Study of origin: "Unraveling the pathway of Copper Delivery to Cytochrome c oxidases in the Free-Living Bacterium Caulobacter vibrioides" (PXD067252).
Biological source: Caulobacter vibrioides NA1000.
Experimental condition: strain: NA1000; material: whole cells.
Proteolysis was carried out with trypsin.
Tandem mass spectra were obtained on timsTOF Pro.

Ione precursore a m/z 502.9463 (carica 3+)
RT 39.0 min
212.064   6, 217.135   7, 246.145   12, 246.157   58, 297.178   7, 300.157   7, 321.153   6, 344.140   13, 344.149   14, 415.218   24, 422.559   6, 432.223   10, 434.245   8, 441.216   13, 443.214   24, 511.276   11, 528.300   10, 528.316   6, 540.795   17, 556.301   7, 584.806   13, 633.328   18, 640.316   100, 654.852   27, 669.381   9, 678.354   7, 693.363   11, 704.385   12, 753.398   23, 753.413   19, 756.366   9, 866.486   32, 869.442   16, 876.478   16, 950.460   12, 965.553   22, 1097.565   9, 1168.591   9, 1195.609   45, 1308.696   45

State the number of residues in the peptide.
14 residues.

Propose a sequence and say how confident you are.
- VVLDDVLLHAADAR: confident

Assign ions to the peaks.
mz,ion
246.157,y2
344.149,int LDD
432.223,y4
443.214,int VLDD
540.795,y10++
640.316,y6
654.852,y12++
704.385,y13++
753.398,y7
866.486,y8
965.553,y9
1195.609,y11
1308.696,y12

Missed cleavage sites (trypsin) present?
Missed sites: 0.

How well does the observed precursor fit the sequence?
theoretical_mz=502.9473; error=-2.1 ppm.

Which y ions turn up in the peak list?
y2, y4, y6, y7, y8, y9, y10, y11, y12 and y13.